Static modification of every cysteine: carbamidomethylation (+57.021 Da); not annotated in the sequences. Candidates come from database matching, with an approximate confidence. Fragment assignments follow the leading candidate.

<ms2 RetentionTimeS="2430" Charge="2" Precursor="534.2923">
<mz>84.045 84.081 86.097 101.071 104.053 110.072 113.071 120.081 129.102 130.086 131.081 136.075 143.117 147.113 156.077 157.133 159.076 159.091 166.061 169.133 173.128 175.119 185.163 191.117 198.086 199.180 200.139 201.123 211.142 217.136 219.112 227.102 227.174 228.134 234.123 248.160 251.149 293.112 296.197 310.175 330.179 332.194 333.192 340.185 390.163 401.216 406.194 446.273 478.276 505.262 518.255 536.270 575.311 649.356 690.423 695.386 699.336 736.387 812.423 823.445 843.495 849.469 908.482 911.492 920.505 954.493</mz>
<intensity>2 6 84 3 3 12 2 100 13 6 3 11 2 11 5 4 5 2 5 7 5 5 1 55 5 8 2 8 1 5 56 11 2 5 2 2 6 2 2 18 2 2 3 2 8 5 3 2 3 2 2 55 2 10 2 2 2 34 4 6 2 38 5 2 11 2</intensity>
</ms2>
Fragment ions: 147.113 is y1 | 310.175 is y2 | 536.270 is y4 | 649.356 is y5 | 736.387 is y6 | 849.469 is y7 | 920.505 is y8 | 219.112 is b2 | 332.194 is b3 | 129.102 is y1-18 | 130.086 is y1-17 | 518.255 is y4-18 | 401.216 is b4-18 | 191.117 is a2 | 173.128 is internal LS-28 | 201.123 is internal LS | 211.142 is internal LP | 227.102 is internal PE | 293.112 is internal EY | 340.185 is internal LPE | 390.163 is internal PEY | 84.045 is immonium E-18 | 84.081 is immonium K-17 | 86.097 is immonium L/I | 120.081 is immonium F | 136.075 is immonium Y
Proposed peptides:
  FALSLPEYK 0.99
Formula: C52H78N10O14; Calculated monoisotopic mass: 1066.5699 Da; Precursor error: +0.1 ppm; Explained intensity: 80%; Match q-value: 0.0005

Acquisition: Experimental condition: material: salivary glands (mature females); extract: soluble protein, trypsin digest. Protease for the digest: trypsin. Data acquired on Q Exactive Plus.